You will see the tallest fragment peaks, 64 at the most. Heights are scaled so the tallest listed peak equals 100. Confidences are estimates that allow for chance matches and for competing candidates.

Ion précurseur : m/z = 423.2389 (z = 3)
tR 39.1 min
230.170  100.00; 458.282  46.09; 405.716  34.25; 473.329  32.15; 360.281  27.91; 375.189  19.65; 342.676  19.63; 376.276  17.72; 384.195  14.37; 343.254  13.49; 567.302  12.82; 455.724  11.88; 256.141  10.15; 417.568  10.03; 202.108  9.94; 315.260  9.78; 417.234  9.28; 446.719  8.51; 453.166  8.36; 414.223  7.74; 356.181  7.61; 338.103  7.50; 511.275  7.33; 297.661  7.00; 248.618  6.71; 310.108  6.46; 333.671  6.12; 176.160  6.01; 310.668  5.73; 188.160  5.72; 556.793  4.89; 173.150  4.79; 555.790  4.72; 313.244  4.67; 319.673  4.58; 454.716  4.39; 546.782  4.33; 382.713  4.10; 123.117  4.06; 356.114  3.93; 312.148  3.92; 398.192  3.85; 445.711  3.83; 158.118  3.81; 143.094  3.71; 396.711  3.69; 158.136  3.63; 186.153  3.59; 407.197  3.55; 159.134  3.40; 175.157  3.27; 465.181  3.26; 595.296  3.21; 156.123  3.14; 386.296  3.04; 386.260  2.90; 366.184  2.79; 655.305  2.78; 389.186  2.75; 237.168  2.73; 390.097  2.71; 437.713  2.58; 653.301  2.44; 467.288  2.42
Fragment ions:
* 376.28 = y1 +K[+229.1629]
* 473.33 = y2 +P
* 237.17 = y2(2+)
* 356.18 = y4(2+) +AE[+37.9469]
* 405.72 = y5(2+) +V
* 343.25 = b1 +[+229.1629]-L
* 458.28 = b2 +D
* 312.15 = y3-NH3(2+)
* 396.71 = y5-H2O(2+)
* 454.72 = y6-NH3(2+)
* 315.26 = a1
* 417.23 = prec-H2O(3+)
* 338.10 = internal VAE[+37.9469]
* 230.17 = intact tag
* 417.57 = prec-H2O(3+) 13C
Likeliest peptide: [+229.1629]-LDVAEPK[+229.1629], carrying a calcium ion in place of two protons (+37.947 Da) at an undetermined site 90%

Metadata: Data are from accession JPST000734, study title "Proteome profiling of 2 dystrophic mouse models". Source organism: Mus musculus. Sample conditions: strain: C57BL/6 background; material: tibialis anterior muscle; health: mixed: healthy and Duchenne muscular dystrophy models; time: 16 weeks of age; multiplexed genotypes: wild type, mdx, mdx52 (3 mice each); fraction: IEF fraction 40. Proteins were digested with trypsin. Spectra were acquired by HCD fragmentation; the instrument was Q Exactive.